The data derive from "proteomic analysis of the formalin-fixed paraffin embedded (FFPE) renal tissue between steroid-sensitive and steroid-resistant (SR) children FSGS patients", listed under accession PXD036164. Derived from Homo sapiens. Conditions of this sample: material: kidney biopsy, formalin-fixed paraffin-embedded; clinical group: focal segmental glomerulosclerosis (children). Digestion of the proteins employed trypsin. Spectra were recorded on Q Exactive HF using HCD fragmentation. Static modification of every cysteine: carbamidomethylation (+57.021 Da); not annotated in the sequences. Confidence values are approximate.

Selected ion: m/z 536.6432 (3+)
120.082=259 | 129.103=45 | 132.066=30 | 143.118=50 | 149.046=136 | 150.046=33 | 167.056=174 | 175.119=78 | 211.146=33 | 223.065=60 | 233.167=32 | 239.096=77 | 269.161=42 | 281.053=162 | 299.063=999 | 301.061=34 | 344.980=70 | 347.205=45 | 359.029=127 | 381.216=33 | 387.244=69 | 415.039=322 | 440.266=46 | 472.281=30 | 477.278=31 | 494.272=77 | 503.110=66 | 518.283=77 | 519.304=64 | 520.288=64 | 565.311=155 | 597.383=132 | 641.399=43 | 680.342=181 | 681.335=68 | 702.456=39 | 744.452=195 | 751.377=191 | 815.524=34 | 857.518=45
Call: MK(me)LPIFIADAFTAR
ID confidence: 0.85
Runners-up: another sequence or form, probability 0.15
PTMs: methylation on K2
Theoretical neutral mass: 1606.8905 Da
Mass error: +10.7 ppm
Matched intensity: 31%
Source protein: Phenazine biosynthesis-like domain-containing protein (PBLD, P30039)
Protein's organism: Homo sapiens
Neutral mass: 1606.908 Da
Stretches of unproven order: M1-L3, P4-I5, T12-A13
Matched peaks: y1 175.12 | y3 347.21 | y4 494.27 | y5 565.31 | y6 680.34 | y7 751.38 | b3 387.24 | b5 597.38 | b6 744.45 | imm(F) 120.08